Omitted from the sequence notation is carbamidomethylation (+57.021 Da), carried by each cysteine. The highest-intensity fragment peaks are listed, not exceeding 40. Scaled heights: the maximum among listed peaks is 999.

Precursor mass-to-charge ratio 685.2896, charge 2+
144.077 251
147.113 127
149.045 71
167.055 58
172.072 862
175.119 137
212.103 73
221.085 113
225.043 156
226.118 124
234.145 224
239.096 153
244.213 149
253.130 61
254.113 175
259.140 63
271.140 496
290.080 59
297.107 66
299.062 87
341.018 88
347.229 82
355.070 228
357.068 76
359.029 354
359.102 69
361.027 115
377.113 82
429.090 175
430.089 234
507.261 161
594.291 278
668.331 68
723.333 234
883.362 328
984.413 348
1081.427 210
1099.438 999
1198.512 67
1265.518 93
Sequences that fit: {"NGVDTCESCLSK": "99%"}
PTMs: only the fixed ones
Formula: C52H88N16O23S2
Precursor mass error: -0.2 ppm
Bonds covered: 10 of 11
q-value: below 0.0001
Measured neutral mass: 1368.565 Da
Order not fixed by the main ion series: N1-G2
Identified fragments: a_2 = 144.077 | y_1 = 147.113 | b_2 = 172.072 | y_2 = 234.145 | b_3-H2O = 253.130 | b_3-NH3 = 254.113 | b_3 = 271.140 | int(CE) = 290.080 | y_3 = 347.229 | int(DTC-H2O) = 359.102 | int(DTC) = 377.113 | y_4 = 507.261 | y_5 = 594.291 | y_6 = 723.333 | y_7 = 883.362 | y_8 = 984.413 | y_9-H2O = 1081.427 | y_9 = 1099.438 | y_10 = 1198.512

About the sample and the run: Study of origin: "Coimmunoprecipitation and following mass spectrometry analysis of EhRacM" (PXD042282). The sample analysed here came from Entamoeba histolytica HM-1:IMSS. Conditions of this sample: strain: HM-1:IMSS; material: trophozoites; genotype: empty vector (pEhEx-HA mock); treatment: DSP crosslinking; medium: BIS medium; extract: anti-HA co-immunoprecipitation eluate. The peptides come from proteins digested with trypsin. Source instrument: Orbitrap Fusion Lumos.